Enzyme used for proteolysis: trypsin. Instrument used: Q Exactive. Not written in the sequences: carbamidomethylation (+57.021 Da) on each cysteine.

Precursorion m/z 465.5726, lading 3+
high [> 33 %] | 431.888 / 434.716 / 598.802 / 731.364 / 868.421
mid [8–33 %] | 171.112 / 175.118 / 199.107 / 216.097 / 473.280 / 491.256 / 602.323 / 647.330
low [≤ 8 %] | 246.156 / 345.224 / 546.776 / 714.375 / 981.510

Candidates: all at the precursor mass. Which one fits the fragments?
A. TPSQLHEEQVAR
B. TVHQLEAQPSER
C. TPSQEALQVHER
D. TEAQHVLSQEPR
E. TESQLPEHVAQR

Answer: A
Match counts for b and y ions: 13 for A, 2 for B, 6 for C, 2 for D and 4 for E.

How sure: very high
Ion assignments:
171.112,a2
175.118,y1
199.107,b2
216.097,int. SQ
246.156,y2
345.224,y3
431.888,y11(3+)
434.716,y7(2+)
473.280,y4
491.256,y8(2+)
546.776,y9-NH3(2+)
598.802,y10(2+)
602.323,y5
647.330,y11(2+)
731.364,y6
868.421,y7
981.510,y8